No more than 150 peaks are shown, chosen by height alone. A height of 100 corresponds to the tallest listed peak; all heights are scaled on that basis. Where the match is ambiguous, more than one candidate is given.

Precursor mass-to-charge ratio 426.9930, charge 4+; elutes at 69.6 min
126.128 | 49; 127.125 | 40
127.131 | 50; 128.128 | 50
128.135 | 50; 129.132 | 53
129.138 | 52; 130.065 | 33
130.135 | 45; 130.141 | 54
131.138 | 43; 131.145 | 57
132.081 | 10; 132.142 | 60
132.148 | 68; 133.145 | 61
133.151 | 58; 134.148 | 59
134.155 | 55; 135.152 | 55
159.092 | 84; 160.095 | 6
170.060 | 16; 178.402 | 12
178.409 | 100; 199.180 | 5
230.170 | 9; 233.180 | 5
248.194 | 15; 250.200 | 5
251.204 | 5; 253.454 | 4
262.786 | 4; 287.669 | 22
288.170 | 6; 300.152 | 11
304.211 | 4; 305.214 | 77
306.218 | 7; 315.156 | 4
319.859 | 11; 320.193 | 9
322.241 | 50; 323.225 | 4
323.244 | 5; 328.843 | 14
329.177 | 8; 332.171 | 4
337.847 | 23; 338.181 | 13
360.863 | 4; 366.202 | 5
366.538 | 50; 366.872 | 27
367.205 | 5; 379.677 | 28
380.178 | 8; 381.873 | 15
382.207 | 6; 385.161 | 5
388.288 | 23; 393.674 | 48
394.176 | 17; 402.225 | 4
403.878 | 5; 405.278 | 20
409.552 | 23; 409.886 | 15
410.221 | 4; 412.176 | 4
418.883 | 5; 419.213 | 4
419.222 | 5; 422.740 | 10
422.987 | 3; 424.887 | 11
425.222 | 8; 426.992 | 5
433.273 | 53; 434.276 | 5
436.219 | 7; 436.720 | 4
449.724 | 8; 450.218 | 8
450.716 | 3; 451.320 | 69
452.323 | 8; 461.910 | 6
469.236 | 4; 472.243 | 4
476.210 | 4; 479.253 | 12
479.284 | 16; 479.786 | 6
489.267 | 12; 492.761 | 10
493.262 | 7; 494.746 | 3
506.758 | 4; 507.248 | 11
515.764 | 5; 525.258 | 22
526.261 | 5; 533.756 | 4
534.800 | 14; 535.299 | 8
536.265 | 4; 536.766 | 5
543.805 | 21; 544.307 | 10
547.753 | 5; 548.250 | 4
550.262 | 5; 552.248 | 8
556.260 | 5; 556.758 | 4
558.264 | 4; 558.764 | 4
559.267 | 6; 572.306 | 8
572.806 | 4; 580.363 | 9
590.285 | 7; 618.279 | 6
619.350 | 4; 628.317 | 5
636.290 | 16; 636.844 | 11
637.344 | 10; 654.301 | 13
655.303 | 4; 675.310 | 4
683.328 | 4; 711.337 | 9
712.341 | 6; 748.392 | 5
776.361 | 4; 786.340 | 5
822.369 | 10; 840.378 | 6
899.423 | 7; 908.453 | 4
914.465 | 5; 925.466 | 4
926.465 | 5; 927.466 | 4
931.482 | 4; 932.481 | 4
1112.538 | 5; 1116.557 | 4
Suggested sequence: not identified
Observed mass: 1703.943 Da

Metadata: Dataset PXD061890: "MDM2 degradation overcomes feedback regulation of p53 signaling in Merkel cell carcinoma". Taxon: Homo sapiens. Proteolytic enzyme: trypsin. Note that the data were acquired on Orbitrap Fusion Lumos with HCD fragmentation.